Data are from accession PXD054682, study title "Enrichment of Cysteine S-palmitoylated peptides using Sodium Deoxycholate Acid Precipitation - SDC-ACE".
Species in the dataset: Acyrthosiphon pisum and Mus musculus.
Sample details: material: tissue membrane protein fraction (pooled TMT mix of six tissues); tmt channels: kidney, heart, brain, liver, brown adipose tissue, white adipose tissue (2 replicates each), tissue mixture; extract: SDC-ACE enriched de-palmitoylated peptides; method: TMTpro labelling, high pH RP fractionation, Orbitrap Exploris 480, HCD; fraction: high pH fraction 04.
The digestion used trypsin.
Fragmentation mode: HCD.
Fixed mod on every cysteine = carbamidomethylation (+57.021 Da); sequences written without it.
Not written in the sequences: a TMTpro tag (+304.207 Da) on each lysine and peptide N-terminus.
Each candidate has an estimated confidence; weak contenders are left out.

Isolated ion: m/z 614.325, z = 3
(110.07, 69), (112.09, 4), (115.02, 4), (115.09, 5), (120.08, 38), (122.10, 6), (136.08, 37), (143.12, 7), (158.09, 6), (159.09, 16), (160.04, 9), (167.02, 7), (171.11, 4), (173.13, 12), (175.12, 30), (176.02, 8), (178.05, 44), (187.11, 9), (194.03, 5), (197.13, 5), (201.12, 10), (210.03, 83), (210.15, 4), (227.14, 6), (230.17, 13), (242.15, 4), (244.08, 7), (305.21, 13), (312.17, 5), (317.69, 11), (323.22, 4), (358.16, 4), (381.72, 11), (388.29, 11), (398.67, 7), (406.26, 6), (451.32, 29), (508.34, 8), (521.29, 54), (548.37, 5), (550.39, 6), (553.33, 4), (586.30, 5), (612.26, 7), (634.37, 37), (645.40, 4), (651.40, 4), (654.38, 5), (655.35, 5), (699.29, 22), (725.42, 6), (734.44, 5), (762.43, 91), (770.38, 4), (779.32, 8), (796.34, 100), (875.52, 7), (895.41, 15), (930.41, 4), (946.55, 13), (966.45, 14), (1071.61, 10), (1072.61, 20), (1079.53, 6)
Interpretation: TDIQIAVPSGCYGR
Estimated probability: 99%
Modified residues: only the fixed ones | Molecular formula: C73[13C]7H130N20[15N]2O25S | Matched intensity: 49% | Bonds covered: 10 of 13 | Protein: Deoxyuridine 5'-triphosphate nucleotidohydrolase (Dut, Q9CQ43) | Order not fixed by the main ion series: G10-G13
Fragment annotation:
y1: 175.12
y5: 612.26
y6: 699.29
y7: 796.34
y7++: 398.67
y8: 895.41
y9: 966.45
y10: 1079.53
b1: 406.26
b2: 521.29
b3: 634.37
b4: 762.43
b5: 875.52
b6: 946.55
y1-NH3: 158.09
y7-NH3: 779.32
a4: 734.44
internal AV-CO: 143.12
internal AV: 171.11
internal VP: 197.13
internal IQ: 242.15
imm(R-NH3): 112.09
imm(Y): 136.08
tag ion: 305.21